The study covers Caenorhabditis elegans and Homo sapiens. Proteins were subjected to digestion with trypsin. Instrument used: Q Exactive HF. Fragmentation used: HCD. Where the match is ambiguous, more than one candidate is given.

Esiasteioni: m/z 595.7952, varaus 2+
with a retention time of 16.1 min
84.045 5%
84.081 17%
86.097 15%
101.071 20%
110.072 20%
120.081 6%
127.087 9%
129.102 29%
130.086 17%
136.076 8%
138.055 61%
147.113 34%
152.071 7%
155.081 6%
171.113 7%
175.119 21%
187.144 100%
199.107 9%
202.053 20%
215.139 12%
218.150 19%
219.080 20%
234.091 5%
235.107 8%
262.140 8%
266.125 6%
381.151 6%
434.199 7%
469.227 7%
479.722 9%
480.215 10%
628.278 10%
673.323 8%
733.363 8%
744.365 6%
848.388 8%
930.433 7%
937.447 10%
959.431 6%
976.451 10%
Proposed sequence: TIQDH(ox)QAYAK [moderate, 70%]; alternatively other [very weak, 30%]
Fragment annotation: Imm-Q-NH3 at 84.05, Imm-K-NH3 at 84.08, Imm-L/I at 86.10, Imm-Q at 101.07, Imm-H at 110.07, y(1)-H2O at 129.10, y(1)-NH3 at 130.09, Imm-Y at 136.08, y(1) at 147.11, a(2) at 187.14, b(2) at 215.14, y(2) at 218.15, int. AY at 235.11, y(8)-H2O²⁺ at 479.72, y(8)-NH3²⁺ at 480.22, y(6) at 733.36, y(7) at 848.39, y(8)-NH3 at 959.43, y(8) at 976.45